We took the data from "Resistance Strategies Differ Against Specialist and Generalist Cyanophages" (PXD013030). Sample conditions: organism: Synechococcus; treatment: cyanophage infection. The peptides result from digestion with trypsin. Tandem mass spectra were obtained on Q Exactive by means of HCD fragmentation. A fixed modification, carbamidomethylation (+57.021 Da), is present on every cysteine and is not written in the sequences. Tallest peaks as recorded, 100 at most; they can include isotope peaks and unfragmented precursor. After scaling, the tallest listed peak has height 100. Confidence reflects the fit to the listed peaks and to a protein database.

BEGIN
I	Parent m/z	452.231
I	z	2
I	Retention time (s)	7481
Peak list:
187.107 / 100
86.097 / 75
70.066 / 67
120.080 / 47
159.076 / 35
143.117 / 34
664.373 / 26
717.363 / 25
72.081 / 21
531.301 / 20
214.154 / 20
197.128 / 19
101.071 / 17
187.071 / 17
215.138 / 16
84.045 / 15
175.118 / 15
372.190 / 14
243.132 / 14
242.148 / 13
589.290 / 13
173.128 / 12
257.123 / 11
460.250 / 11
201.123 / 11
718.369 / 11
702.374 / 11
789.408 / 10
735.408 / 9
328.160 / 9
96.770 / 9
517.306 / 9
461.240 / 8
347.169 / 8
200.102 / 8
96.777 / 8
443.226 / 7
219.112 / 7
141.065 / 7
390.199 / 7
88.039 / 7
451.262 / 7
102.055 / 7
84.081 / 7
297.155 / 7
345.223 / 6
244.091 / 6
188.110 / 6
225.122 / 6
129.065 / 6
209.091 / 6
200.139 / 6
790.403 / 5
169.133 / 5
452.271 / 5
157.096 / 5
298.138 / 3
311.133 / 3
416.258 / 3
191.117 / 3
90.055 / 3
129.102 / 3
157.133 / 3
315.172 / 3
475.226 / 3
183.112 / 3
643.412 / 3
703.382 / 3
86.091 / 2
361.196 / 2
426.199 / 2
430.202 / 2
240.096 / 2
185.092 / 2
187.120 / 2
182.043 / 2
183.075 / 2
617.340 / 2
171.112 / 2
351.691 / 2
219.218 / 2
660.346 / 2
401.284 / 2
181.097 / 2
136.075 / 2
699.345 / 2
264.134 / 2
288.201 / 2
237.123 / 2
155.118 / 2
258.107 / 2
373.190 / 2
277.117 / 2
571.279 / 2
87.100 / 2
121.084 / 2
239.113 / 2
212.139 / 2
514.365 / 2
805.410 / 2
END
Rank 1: ELFAQQPA, 99%
PTMs: none
Formula: C41H62N10O13
Theoretical neutral mass: 902.4498 Da
Share of listed intensity explained: 53%
Bonds covered: 6 of 7
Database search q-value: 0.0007
Precursor neutral mass: 902.447 Da
Peptide ends: one end was not made by the enzyme
Order not fixed by the main ion series: E1-L2
Explained peaks: immonium P (70.066) | immonium E-H2O (84.045) | immonium L/I (86.097) | immonium L/I 13C (87.100) | y1 (90.055) | immonium Q (101.071) | a1 (102.055) | immonium F (120.080) | immonium F 13C (121.084) | y2 (187.107) | y2 13C (188.110) | internal-FA-CO (191.117) | internal-AQ (200.102) | a2 (215.138) | internal-FA (219.112) | b2-H2O (225.122) | b2 (243.132) | internal-QQ (257.123) | y3-H2O (297.155) | y3-NH3 (298.138) | y3 (315.172) | internal-AQQ (328.160) | b3-H2O (372.190) | b3 (390.199) | y4-NH3 (426.199) | y4 (443.226) | b4 (461.240) | b5-H2O (571.279) | b5 (589.290) | b6-H2O (699.345) | b6 (717.363) | b6 13C (718.369)